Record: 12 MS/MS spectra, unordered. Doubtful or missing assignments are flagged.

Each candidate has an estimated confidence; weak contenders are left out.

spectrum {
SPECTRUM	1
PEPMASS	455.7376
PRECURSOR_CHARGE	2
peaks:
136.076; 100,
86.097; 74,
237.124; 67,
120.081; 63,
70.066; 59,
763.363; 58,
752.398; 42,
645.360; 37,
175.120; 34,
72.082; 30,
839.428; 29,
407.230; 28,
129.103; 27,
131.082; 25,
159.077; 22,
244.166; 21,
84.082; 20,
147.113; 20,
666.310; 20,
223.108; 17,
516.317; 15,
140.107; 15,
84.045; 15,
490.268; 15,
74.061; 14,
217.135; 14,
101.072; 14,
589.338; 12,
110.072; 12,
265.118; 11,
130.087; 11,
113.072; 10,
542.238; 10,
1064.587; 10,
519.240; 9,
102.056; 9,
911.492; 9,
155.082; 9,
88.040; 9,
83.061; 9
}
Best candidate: TYELLDR at M+1 - 45%; alternatively something unlisted - 55%
Precursor neutral mass: 909.461 Da (M+1 peak)
Peak identities:
74.061 a1
84.045 Imm-E-H2O
86.097 Imm-L/I
88.040 Imm-D
102.056 Imm-E
136.076 Imm-Y
175.120 y1
237.124 a2
265.118 b2
516.317 y4
645.360 y5

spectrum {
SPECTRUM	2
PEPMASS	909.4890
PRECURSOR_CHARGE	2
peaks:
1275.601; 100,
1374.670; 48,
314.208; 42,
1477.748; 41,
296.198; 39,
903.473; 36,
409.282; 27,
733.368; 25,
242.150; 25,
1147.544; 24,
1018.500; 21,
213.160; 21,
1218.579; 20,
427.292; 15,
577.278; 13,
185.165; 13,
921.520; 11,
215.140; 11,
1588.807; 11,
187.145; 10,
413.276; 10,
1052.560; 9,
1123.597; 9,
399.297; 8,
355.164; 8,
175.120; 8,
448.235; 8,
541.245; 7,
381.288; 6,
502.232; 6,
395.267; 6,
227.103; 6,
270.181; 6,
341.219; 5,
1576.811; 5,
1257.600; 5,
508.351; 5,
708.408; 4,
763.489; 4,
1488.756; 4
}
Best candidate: IQVPEQAMGGVYGVLTR - 80%; alternatively something unlisted - 20%
Precursor neutral mass: 1816.963 Da
Peak identities:
175.120 y1
242.150 b2
341.219 b3
708.408 y6
921.520 y9
1052.560 y10
1123.597 y11
1477.748 y14
1576.811 y15

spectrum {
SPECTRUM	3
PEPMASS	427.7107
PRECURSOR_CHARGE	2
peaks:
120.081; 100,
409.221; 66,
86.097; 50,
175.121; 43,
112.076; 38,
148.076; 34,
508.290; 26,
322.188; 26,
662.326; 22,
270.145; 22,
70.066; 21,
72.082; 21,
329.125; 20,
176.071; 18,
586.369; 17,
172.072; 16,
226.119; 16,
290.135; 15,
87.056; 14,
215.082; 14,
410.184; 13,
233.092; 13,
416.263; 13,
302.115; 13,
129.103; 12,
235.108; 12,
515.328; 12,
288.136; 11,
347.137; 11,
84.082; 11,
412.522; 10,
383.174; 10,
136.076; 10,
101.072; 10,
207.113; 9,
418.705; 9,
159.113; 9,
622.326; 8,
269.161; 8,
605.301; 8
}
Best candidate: [+27.9949]-FGNVSFR - 90%
Modifications: formylation on the N-terminus; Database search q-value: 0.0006; Precursor neutral mass: 853.407 Da
Peak identities:
72.082 Imm-V
87.056 Imm-N
120.081 Imm-F
148.076 a1
172.072 int(GN)
175.121 y1
176.071 b1
207.113 int(SF-CO)
215.082 b2-H2O
233.092 b2
235.108 int(SF)
322.188 y2
329.125 b3-H2O
347.137 b3
409.221 y3
418.705 precursor-H2O^2
508.290 y4
605.301 y5-NH3
622.326 y5
662.326 y6-NH3

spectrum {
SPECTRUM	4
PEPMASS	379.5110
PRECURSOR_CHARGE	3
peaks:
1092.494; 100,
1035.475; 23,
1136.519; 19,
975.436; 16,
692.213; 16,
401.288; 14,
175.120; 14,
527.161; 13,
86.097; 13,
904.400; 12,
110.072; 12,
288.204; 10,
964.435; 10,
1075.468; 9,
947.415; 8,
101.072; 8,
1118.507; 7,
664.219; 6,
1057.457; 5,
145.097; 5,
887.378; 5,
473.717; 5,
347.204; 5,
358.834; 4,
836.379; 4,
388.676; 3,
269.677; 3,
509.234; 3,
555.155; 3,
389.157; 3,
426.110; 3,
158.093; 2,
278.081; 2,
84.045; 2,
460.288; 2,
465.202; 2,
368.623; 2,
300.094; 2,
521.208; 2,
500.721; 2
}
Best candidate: TAQMEHILR plus a calcium ion in place of two protons (+37.947 Da), site not determined - 90%
Precursor neutral mass: 1135.511 Da
Peak identities:
84.045 Imm-Q-NH3
86.097 Imm-L/I
101.072 Imm-Q
110.072 Imm-H
145.097 a2
158.093 y1-NH3
175.120 y1
269.677 y4^2
288.204 y2
368.623 b6^2
401.288 y3
473.717 y7-H2O^2
509.234 y8-H2O^2
836.379 y6
947.415 y7-NH3
964.435 y7
1035.475 y8
1136.519 precursor

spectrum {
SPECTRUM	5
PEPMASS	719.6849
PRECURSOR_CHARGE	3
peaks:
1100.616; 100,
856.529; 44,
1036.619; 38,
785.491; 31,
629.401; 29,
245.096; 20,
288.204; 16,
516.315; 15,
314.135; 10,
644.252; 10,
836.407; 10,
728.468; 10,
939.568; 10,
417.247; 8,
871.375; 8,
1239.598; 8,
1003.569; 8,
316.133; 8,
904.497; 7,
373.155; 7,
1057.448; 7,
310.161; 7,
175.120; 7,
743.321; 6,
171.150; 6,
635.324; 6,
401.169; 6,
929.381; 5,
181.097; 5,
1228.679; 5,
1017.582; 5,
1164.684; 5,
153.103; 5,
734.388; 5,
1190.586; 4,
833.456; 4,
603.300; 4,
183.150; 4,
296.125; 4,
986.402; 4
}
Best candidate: [+27.9949]-ADPTDSSQVGAPM[+15.9949]AGVLVELR - 40%; alternatively ADPTDSS[+27.9949]QVGAPM[+15.9949]AGVLVELR - 20%; alternatively ADPTDS[+27.9949]SQVGAPM[+15.9949]AGVLVELR - 20%; alternatively ADPT[+27.9949]DSSQVGAPM[+15.9949]AGVLVELR - 10%
Precursor neutral mass: 2156.033 Da
Peak identities (best match):
175.120 y1
245.096 int(PM[+15.9949])
288.204 y2
296.125 int(DPT-H2O)
314.135 int(DPT)
316.133 int(APM[+15.9949])
373.155 int(GAPM[+15.9949])
401.169 int(PTDS)
417.247 y3
516.315 y4
629.401 y5
728.468 y6
785.491 y7
856.529 y8
929.381 b9
939.568 y9-CH4SO
986.402 b10
1003.569 y9
1036.619 y10-CH4SO
1057.448 b11
1100.616 y10
1164.684 y12-CH4SO
1228.679 y12

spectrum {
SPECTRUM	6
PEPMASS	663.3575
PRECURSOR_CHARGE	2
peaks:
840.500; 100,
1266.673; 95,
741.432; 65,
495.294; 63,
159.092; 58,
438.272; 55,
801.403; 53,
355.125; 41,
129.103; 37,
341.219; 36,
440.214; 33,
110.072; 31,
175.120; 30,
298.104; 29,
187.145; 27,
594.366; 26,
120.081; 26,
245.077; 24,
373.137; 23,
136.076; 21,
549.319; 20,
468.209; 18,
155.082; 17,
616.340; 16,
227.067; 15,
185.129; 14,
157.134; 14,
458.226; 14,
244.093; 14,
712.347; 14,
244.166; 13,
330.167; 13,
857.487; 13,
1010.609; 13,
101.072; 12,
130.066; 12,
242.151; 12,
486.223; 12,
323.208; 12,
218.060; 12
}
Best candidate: EDAGIVFVGPPPK - 99%
Modifications: none; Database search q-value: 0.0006; Precursor neutral mass: 1324.700 Da
Peak identities:
120.081 Imm-F
129.103 y1-H2O
155.082 int(GP)
227.067 b2-H2O
242.151 int(AGI)
244.093 int(DAG)
244.166 y2
245.077 b2
298.104 b3-H2O
323.208 y3-H2O
341.219 y3
355.125 b4-H2O
373.137 b4
438.272 y4
458.226 a5
468.209 b5-H2O
486.223 b5
495.294 y5
594.366 y6
741.432 y7
840.500 y8
1010.609 y10

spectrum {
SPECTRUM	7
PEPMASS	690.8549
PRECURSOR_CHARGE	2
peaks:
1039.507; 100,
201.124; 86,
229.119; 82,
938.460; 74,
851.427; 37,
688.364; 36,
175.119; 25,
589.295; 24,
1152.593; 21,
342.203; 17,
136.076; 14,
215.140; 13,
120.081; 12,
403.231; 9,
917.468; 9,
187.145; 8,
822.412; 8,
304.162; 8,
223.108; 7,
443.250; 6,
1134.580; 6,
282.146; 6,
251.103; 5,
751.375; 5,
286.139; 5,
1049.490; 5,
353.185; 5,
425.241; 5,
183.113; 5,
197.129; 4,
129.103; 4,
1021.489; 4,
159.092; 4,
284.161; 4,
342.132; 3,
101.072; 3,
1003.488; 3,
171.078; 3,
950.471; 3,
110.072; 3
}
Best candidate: DLLTSYVE[+57.0215]VER - 75%; alternatively something unlisted - 25%
Precursor neutral mass: 1379.695 Da
Peak identities:
136.076 Imm-Y
175.119 y1
187.145 int(LT-CO)
197.129 int(LT-H2O)
201.124 a2
215.140 int(LT)
223.108 int(SY-CO)
229.119 b2
251.103 int(SY)
286.139 int(VE[+57.0215])
304.162 y2
342.203 b3
403.231 y3
425.241 b4-H2O
443.250 b4
589.295 y4
688.364 y5
851.427 y6
938.460 y7
1021.489 y8-H2O
1039.507 y8
1134.580 y9-H2O
1152.593 y9

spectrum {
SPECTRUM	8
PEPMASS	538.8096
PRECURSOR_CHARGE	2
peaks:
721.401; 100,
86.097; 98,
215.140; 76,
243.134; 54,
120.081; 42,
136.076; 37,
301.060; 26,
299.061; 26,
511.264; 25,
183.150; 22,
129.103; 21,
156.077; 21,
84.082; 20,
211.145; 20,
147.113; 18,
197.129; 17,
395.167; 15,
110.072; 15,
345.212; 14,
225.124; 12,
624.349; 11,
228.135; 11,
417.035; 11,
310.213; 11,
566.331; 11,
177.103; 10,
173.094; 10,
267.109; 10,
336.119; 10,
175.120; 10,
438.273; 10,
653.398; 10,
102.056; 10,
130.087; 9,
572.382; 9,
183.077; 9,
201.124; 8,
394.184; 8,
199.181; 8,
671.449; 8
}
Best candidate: EILPLVQQH - 99%
Modifications: none; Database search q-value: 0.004; Precursor neutral mass: 1075.605 Da
Peak identities:
86.097 Imm-L/I
102.056 a1
110.072 Imm-H
156.077 y1
183.150 int(LP-CO)
211.145 int(LP)
215.140 a2
225.124 b2-H2O
228.135 int(VQ)
243.134 b2
267.109 y2-NH3
310.213 int(PLV)
394.184 y3-H2O
395.167 y3-NH3
438.273 int(PLVQ)
511.264 y4
566.331 int(PLVQQ)
624.349 y5
721.401 y6

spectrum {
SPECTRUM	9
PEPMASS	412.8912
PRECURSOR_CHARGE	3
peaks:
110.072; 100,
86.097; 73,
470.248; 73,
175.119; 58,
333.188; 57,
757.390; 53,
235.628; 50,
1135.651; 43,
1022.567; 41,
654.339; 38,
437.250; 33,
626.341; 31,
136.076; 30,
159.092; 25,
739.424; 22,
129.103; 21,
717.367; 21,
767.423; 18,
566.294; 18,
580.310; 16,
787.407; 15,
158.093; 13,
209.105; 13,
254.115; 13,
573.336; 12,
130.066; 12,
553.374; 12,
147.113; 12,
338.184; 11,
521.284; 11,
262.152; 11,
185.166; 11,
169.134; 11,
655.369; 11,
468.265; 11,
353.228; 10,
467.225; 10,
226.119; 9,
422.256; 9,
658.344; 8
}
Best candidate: RPVS[+27.9949]WIHASR - 80%; alternatively something unlisted - 20%
Precursor neutral mass: 1235.652 Da
Peak identities:
86.097 Imm-L/I
110.072 Imm-H
158.093 y1-NH3
159.092 Imm-W
175.119 y1
209.105 int(HA)
226.119 b4-NH3^2
235.628 y4^2
262.152 y2
333.188 y3
353.228 b3
470.248 y4
626.341 a5
654.339 b5
739.424 a6
767.423 b6

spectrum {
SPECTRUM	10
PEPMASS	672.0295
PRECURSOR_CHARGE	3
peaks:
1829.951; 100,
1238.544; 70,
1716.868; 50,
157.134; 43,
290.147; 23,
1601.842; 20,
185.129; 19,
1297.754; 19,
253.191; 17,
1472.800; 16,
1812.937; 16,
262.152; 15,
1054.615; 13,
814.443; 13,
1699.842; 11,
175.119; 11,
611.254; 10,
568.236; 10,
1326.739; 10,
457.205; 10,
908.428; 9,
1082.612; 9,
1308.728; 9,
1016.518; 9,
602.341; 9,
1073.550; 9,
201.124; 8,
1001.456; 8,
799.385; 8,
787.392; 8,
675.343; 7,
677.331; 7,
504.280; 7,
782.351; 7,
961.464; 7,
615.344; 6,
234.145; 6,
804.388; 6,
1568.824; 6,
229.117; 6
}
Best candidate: AILDEYRPNKPNVGNVSK - 85%; alternatively something unlisted - 15%
Modifications: none; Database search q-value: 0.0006; Precursor neutral mass: 2013.067 Da
Peak identities:
157.134 a2
185.129 b2
201.124 int(LD-CO)
229.117 int(LD)
234.145 y2
504.280 y5
814.443 y8
1472.800 y13
1601.842 y14
1699.842 y15-NH3
1716.868 y15
1812.937 y16-NH3
1829.951 y16

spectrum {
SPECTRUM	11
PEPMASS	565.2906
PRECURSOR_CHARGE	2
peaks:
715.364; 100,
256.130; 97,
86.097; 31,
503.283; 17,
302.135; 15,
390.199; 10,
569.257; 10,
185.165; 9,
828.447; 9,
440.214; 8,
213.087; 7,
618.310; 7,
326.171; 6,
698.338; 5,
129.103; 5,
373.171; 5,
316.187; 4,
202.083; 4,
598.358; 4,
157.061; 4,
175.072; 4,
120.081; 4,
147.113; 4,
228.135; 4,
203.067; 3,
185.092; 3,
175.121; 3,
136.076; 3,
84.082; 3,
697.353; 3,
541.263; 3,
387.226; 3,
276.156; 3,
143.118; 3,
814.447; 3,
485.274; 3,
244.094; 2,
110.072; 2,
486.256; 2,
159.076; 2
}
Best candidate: [+27.9949]-SSVIPDLNEK - 75%; alternatively SS[+27.9949]VIPDLNEK - 5%; alternatively S[+27.9949]SVIPDLNEK - 5%
Precursor neutral mass: 1128.567 Da
Peak identities (best match):
84.082 Imm-K-NH3
86.097 Imm-L/I
129.103 y1-H2O
147.113 y1
175.072 a2
185.092 int(PD-CO)
203.067 b2
213.087 int(PD)
228.135 int(LN)
244.094 int(NE)
276.156 y2
302.135 b3
326.171 int(IPD)
373.171 y3-NH3
390.199 y3
440.214 int(PDLN)
485.274 y4-H2O
486.256 y4-NH3
503.283 y4
569.257 int(PDLNE)
618.310 y5
697.353 y6-H2O
698.338 y6-NH3
715.364 y6
828.447 y7

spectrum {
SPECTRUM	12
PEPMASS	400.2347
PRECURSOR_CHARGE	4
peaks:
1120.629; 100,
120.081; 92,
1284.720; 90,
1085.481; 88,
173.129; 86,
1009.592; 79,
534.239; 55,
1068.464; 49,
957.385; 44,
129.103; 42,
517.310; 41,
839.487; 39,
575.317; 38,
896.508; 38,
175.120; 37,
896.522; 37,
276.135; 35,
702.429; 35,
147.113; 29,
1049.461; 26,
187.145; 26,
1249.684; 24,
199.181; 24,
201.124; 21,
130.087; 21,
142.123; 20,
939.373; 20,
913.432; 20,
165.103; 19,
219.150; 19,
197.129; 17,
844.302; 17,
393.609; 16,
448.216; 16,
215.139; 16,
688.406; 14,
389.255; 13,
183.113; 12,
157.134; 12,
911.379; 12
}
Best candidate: LTVFQLGHK[+57.0215]TQLR - 65%; alternatively LTVFQLGH[+57.0215]KTQLR - 10%; alternatively something unlisted - 25%
Precursor neutral mass: 1596.910 Da
Peak identities (best match):
120.081 Imm-F
173.129 int(TV-CO)
175.120 y1
183.113 int(TV-H2O)
187.145 a2
197.129 b2-H2O
201.124 int(TV)
215.139 b2
276.135 int(FQ)
517.310 y4
839.487 y6
896.508 b8
1009.592 y8
1120.629 y9-NH3
1284.720 y10

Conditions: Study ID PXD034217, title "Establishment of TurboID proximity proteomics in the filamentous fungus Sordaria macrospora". The sample was obtained from Sordaria macrospora. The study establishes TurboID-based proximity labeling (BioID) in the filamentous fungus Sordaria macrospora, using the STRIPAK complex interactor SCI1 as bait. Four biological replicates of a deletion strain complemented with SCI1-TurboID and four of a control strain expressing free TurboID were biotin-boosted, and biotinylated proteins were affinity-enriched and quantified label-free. The digest was prepared with trypsin. Run on Q Exactive HF. Peaks come from MaxQuant's processed lists, in which most multiply charged fragments are given as 1+.